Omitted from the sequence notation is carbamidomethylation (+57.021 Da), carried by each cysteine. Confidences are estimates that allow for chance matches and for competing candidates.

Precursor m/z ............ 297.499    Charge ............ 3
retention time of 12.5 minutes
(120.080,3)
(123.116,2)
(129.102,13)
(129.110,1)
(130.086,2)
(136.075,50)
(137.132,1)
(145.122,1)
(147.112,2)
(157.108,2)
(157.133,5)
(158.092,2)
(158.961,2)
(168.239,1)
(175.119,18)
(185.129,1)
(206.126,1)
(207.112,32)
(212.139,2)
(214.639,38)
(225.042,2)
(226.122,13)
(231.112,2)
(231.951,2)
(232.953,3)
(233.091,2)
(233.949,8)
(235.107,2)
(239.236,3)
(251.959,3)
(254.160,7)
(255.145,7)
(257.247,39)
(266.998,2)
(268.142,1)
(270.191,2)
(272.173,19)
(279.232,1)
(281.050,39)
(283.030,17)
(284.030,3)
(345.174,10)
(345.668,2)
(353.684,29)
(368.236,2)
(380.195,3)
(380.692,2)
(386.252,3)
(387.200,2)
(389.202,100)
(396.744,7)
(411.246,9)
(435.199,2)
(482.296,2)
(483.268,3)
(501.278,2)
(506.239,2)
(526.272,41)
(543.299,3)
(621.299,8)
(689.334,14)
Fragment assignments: 136.075 is imm Y; 157.108 is y1-H2O; 157.133 is a2; 158.092 is y1-NH3; 175.119 is y1; 185.129 is b2; 206.126 is y3-NH3^2; 207.112 is int AY-CO; 214.639 is y3^2; 235.107 is int AY; 254.160 is y2-H2O; 255.145 is y2-NH3; 272.173 is y2; 345.174 is y5-NH3^2; 353.684 is y5^2; 380.195 is y6-H2O^2; 380.692 is y6-NH3^2; 389.202 is y6^2; 411.246 is y3-NH3; 435.199 is int YDR; 506.239 is int AYDR; 526.272 is y4-NH3; 543.299 is y4; 689.334 is y5-NH3
ID: IAYDRPR (prob. 99%)
Formula: C39H63N13O11
Intensity explained: 67%
Bonds covered: 6 of 6
Protein match: SURP and G-patch domain-containing protein 2 (SUGP2, Q8IX01)
Position in protein: 983-989

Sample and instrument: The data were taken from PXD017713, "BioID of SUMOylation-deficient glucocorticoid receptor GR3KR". Source species: Homo sapiens. Cleavage enzyme: trypsin. MS/MS on LTQ Orbitrap Elite, fragmentation by HCD.